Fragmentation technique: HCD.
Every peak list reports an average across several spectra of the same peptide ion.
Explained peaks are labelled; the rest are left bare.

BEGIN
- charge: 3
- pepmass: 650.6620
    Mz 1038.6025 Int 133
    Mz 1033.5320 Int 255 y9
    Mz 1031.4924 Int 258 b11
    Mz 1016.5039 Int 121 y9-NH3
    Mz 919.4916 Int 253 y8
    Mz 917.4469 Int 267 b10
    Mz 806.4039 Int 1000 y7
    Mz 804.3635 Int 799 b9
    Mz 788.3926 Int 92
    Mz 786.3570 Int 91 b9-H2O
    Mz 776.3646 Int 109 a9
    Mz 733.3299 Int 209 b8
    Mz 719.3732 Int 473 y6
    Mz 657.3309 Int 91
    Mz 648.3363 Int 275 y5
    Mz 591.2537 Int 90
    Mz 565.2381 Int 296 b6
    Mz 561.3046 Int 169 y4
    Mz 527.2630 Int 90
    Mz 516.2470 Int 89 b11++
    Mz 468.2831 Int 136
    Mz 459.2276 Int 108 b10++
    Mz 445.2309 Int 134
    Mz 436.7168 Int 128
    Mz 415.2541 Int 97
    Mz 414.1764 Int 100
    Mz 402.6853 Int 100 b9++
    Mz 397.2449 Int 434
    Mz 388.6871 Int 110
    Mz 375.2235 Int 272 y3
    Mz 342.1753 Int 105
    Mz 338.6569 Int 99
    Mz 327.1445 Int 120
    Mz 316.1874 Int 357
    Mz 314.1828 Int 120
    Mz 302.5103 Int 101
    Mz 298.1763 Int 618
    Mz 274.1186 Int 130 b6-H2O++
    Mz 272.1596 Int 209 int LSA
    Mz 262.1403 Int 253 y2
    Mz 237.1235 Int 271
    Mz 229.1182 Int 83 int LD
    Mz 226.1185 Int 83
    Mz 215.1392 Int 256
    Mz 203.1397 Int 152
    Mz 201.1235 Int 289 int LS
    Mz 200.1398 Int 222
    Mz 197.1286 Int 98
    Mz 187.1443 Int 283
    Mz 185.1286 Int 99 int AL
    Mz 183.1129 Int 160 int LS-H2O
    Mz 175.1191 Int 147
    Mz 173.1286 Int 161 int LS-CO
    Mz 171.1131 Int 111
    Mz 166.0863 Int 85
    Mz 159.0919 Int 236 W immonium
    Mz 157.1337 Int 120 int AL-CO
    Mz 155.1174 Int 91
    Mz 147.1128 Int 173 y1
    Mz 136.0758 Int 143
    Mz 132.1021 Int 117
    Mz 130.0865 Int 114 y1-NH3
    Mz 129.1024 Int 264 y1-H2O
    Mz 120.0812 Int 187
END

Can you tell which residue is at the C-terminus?
That is lysine (K).

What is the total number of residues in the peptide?
It has 19 residues.

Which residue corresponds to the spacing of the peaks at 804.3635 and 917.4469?
The gap equals 113.0834 and corresponds to leucine or isoleucine (L/I), which has a residue mass of 113.0841.

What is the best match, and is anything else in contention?
GPSGHEPAALNLSASWLDK
Probability: 99%

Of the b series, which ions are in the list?
b6, b8, b9, b10 and b11.

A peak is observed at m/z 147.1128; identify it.
What appears at m/z 147.1128 is y1, namely the last residue (K), charge 1+.

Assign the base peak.
The ion observed at m/z 806.4039 is y7. It represents the last 7 residues (SASWLDK), charge 1+.

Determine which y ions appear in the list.
y1, y2, y3, y4, y5, y6, y7, y8 and y9.